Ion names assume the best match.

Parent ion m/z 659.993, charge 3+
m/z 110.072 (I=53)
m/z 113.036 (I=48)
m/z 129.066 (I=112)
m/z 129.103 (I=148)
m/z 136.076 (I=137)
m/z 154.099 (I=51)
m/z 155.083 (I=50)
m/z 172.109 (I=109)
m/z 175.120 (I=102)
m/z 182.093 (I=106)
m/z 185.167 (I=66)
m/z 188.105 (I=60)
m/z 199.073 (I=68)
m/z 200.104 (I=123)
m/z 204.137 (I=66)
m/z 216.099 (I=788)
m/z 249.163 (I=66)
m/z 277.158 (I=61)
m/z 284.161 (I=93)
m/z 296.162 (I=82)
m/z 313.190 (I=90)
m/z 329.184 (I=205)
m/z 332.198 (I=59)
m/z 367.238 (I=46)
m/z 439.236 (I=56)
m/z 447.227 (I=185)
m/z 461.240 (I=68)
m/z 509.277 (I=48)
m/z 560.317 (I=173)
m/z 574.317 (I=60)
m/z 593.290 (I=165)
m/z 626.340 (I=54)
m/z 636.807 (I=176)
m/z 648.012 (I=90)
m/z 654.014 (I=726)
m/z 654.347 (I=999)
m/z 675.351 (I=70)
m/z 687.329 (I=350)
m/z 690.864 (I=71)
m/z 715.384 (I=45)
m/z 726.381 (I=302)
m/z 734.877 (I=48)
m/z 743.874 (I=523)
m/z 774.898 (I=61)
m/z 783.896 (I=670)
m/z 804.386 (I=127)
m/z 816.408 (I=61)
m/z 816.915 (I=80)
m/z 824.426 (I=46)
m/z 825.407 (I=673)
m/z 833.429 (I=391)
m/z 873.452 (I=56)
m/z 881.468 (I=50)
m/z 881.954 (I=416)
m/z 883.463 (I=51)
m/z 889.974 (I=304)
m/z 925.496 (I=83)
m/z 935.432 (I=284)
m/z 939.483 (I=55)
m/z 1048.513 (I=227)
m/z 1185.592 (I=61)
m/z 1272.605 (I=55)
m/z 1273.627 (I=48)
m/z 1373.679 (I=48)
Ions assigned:
  110.072 immonium H
  136.076 immonium Y
  175.120 y1
  188.105 a2
  199.073 b2-NH3
  216.099 b2
  249.163 int LY-CO
  277.158 int LY
  329.184 b3
  439.236 int LTSH
  560.317 y4
  593.290 y9^2+
  636.807 y10^2+
  675.351 y5
  687.329 y11^2+
  734.877 y12-H2O^2+
  743.874 y12^2+
  804.386 y6
  816.408 y13-H2O^2+
  816.915 y13-H2O^2+ M+1
  825.407 y13^2+
  881.954 y14^2+
  935.432 y7
  1048.513 y8
  1185.592 y9
  1272.605 y10
Best match: TNLYLTSHLMEDKQER - 0.90
Chemical formula: C84H136N24O29S
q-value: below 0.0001
Protein: Nitrate reductase delta subunit (DEACI_1357, A0A8S0WMQ1)
Taxon: Acididesulfobacillus acetoxydans

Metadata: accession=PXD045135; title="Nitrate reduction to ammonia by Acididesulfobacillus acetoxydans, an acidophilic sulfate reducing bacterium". Species of origin: Acididesulfobacillus acetoxydans. Sample conditions: strain: DSM 29876; material: cells; medium: anoxic basal medium with glycerol and yeast extract; time: mid-exponential phase; treatment: nitrate as electron acceptor (20 mM nitrate). The digest was prepared with trypsin. Instrument: Orbitrap Exploris 480, HCD.